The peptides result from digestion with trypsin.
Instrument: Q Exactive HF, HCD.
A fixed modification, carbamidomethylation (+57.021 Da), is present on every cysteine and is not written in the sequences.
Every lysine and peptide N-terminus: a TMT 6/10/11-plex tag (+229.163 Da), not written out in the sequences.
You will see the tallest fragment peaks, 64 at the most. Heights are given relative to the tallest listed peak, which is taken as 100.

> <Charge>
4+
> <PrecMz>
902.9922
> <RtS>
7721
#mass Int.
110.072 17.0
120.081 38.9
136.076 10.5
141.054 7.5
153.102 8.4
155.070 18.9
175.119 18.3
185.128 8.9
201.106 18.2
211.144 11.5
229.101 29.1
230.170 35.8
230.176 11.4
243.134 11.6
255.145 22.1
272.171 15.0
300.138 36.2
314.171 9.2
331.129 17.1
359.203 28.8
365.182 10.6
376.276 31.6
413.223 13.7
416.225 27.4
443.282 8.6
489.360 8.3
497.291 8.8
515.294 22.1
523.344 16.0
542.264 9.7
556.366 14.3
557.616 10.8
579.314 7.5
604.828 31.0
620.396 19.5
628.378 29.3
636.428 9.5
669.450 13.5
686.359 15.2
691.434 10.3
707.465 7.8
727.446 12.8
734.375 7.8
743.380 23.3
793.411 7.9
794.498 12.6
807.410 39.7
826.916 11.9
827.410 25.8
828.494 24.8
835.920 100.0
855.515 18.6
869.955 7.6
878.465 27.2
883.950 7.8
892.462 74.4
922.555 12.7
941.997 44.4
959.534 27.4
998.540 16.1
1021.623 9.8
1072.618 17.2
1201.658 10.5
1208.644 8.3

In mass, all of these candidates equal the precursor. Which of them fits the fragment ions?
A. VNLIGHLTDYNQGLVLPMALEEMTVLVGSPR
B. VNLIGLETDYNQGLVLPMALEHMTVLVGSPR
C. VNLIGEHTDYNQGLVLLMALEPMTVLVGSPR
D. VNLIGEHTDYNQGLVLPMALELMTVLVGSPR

Choose D, VNLIGEHTDYNQGLVLPMALELMTVLVGSPR.

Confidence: 0.99
Fragment assignments:
175.119,y1
272.171,y2
359.203,y3
416.225,y4
515.294,y5
628.378,y6
727.446,y7
828.494,y8
959.534,y9
1072.618,y10
1201.658,y11
443.282,b2
556.366,b3
669.450,b4
855.515,b6
1208.644,b9
604.828,b9++
686.359,b10++
743.380,b11++
807.410,b12++
835.920,b13++
892.462,b14++
941.997,b15++
998.540,b16++
255.145,y2-NH3
734.375,b11-H2O++
826.916,b13-H2O++
827.410,b13-NH3++
883.950,b14-NH3++
185.128,int. AL
201.106,int. PM-CO
211.144,int. LP
229.101,int. PM
243.134,int. LE
300.138,int. PMA
314.171,int. ALE
413.223,int. LPMA
542.264,int. PMALE
110.072,immonium H
136.076,immonium Y
230.170,whole tag